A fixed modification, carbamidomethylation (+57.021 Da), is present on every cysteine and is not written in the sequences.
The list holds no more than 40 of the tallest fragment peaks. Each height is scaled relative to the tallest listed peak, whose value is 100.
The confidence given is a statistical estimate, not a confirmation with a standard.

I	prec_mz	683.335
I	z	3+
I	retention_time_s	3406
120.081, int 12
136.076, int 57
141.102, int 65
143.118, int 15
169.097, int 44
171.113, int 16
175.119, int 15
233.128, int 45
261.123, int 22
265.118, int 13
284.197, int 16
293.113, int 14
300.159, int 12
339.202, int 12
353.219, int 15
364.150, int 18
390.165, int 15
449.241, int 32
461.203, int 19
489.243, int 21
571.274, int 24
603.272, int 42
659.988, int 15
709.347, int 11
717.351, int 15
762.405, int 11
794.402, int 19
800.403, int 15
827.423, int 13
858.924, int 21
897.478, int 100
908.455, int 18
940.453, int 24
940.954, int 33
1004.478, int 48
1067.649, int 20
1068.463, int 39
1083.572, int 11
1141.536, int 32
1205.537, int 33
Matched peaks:
F immonium: 120.081
Y immonium: 136.076
a2: 141.102
int(AV-CO): 143.118
b2: 169.097
int(AV): 171.113
y1: 175.119
int(PY-CO): 233.128
int(PY): 261.123
int(YE-CO): 265.118
int(AVL): 284.197
int(YE): 293.113
int(YEA): 364.150
int(PYE): 390.165
b4: 461.203
y4: 489.243
y10-CH4SO++: 571.274
y10++: 603.272
y12++: 709.347
y6: 717.351
y14-CH4SO++: 762.405
y14++: 794.402
y15++: 858.924
y16-CH4SO++: 908.455
y16++: 940.453
y16++ iso1: 940.954
y9-CH4SO: 1004.478
y10-CH4SO: 1141.536
y10: 1205.537
Plausible peptides:
1) APYEAVLVHGFM[Oxidation]LDEQGR	99%
Modified residues: oxidation on M12 | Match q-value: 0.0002

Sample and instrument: Recorded for this sample: organism: Metallosphaera javensis and Candidatus Micrarchaeota ARM-1; material: whole cells; treatment: co-culture with symbiont ARM-1. Enzymatic digestion was performed using trypsin. Mass spectrometer Orbitrap Exploris 480, fragmentation HCD.